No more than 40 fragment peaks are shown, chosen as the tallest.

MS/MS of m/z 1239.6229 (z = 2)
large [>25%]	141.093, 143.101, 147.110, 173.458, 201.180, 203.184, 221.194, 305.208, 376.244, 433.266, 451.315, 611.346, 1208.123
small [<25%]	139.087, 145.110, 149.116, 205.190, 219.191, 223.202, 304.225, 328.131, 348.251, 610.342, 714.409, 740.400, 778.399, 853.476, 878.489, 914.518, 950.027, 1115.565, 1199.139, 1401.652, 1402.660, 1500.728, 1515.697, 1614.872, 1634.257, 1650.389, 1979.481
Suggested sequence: [iTRAQ8plex]-AGPM[Oxidation]TVTVGETC[Carbamidomethyl]TLEC[Carbamidomethyl]K[iTRAQ8plex]
Probability correct: 0.99
Elemental formula: C89[13C]14H176N26[15N]2O35S3
Calculated monoisotopic mass: 2477.2425 Da
Precursor error: -4.6 ppm
Backbone bonds with an ion: 9 of 16
Observed mass: 2477.231 Da
Annotation: y(1) +K[iTRAQ8plex] at 451.315, y(2) +C[Carbamidomethyl] at 611.346, y(3) +E at 740.400, y(4) +L at 853.476, y(9) at 1401.652, y(10) +V at 1500.728, b(1) +[iTRAQ8plex]-A at 376.244, b(2) +G at 433.266, b(5) +PM[Oxidation]T at 778.399, b(7)-CH4SO at 914.518, a(1) at 348.251, cleaved tag at 305.208, y(9) M+1 at 1402.660

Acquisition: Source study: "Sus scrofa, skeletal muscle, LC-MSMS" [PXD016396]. Sample species: Sus scrofa domesticus. Weaned piglets were fed a control diet (1.31% lysine), a lysine-deficient diet (0.83%), or a lysine-deficient diet followed by rescue with the control level, to test whether satellite cells and the mTORC1 pathway mediate lysine-driven muscle growth. Longissimus dorsi muscle from day 28 was analysed by 8-plex iTRAQ proteomics, with the three diet groups multiplexed in each run. Experimental condition: run type: fraction series; strain: Duroc x Landrace x Large White crossbred; material: longissimus dorsi skeletal muscle; multiplexed diets: control (1.31% lysine), lysine deficiency (0.83% lysine), lysine rescue, pooled reference; fraction: 10. Digestion enzyme: trypsin. The measurements used Orbitrap Fusion as the mass spectrometer and HCD for fragmentation.